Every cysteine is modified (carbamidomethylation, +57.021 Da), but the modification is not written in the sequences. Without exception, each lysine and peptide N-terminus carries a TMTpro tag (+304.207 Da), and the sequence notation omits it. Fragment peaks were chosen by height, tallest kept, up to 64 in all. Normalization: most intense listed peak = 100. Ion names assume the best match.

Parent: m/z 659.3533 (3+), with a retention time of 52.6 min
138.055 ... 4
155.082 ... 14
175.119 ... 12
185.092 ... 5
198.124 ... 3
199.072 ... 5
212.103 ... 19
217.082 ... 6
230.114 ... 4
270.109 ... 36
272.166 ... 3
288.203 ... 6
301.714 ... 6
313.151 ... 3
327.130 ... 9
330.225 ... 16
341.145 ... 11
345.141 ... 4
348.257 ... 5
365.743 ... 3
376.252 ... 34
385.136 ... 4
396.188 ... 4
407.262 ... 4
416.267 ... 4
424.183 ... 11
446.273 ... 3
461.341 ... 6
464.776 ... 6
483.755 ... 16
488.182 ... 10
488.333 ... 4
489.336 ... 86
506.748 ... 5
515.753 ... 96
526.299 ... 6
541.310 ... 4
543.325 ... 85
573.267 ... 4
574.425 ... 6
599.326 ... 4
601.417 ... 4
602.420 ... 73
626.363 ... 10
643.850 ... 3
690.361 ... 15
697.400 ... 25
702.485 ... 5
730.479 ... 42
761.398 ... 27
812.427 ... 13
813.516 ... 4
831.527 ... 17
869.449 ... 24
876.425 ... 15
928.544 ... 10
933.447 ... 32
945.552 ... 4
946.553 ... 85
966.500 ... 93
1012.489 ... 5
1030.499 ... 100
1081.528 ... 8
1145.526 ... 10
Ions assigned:
m/z 175.119: y(1) +R
m/z 288.203: y(2) +I
m/z 446.273: y(4) +GT
m/z 543.325: y(5) +P
m/z 272.166: y(5)++
m/z 690.361: y(6) +M(ox)
m/z 761.398: y(7) +A
m/z 876.425: y(8) +D
m/z 933.447: y(9) +G
m/z 1030.499: y(10) +P
m/z 515.753: y(10)++
m/z 1145.526: y(11) +D
m/z 573.267: y(11)++
m/z 376.252: b(1) +A
m/z 489.336: b(2) +L
m/z 602.420: b(3) +I
m/z 730.479: b(5) +GA
m/z 831.527: b(6) +T
m/z 946.553: b(7) +D
m/z 526.299: y(5)-NH3
m/z 626.363: y(6)-CH4SO
m/z 697.400: y(7)-CH4SO
m/z 812.427: y(8)-CH4SO
m/z 869.449: y(9)-CH4SO
m/z 966.500: y(10)-CH4SO
m/z 1012.489: y(10)-H2O
m/z 483.755: y(10)-CH4SO++
m/z 506.748: y(10)-H2O++
m/z 1081.528: y(11)-CH4SO
m/z 813.516: b(6)-H2O
m/z 928.544: b(7)-H2O
m/z 348.257: a(1)
m/z 461.341: a(2)
m/z 574.425: a(3)
m/z 702.485: a(5)
m/z 155.082: int PG
m/z 199.072: int TD-H2O
m/z 212.103: int GAT-H2O
m/z 217.082: int TD
m/z 230.114: int GAT
m/z 270.109: int DPG
m/z 341.145: int PGDA
m/z 345.141: int GATD
m/z 385.136: int DPGD
m/z 488.182: int PGDAM(ox)
Assignment: ALIGATDPGDAM(ox)PGTIR
How sure: near certain, 99%
Chemical formula: C78[13C]7H143N21[15N]2O28S; Monoisotopic mass: 1975.0369 Da; Intensity explained: 92%; Backbone bonds with an ion: 14 of 16; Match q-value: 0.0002

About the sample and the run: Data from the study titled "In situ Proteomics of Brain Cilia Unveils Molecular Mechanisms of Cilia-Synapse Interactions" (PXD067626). The sample derives from Mus musculus. The protein sample was treated with trypsin for digestion. Fragmentation used: HCD.